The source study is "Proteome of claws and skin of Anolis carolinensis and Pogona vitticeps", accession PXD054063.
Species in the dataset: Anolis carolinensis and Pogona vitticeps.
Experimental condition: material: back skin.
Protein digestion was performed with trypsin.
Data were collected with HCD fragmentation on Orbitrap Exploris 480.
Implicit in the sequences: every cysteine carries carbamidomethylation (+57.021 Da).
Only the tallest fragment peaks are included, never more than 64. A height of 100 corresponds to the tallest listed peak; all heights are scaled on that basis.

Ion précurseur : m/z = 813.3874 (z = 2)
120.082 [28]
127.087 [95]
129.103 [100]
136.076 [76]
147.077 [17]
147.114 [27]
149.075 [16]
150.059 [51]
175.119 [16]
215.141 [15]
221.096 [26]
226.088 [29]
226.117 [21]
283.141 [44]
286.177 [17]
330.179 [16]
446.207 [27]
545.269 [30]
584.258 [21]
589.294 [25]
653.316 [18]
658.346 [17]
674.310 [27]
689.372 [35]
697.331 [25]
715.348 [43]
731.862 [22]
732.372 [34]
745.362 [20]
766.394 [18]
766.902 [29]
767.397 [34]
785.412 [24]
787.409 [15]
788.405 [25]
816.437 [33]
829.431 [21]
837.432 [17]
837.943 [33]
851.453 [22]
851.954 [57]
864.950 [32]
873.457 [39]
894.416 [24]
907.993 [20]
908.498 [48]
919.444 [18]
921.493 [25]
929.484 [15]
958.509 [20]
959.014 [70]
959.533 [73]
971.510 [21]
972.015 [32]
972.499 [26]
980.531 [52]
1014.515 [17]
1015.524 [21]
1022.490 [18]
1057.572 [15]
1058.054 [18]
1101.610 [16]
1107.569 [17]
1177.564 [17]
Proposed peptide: (+43.01)-TGKTGMLPANYVEAM
Probability correct: 45%
Runners-up: TGK(+43.01)TGMLPANYVEAM (prob. 45%)
The fragments leave the site open.
Protein: Nebulin isoform X1 (NEB, A0ABM5F1Q5)
Position in protein: 7268-7282
Precursor neutral mass: 1624.760 Da
Peak annotations (top candidate): 136.076 immonium Y | 150.059 y1 | 221.096 y2 | 330.179 b3 | 589.294 b11++ | 715.348 b7-NH3 | 732.372 b7 | 829.431 b8 | 894.416 y8 | 1014.515 b10 | 1015.524 b10 iso1 | 1177.564 b11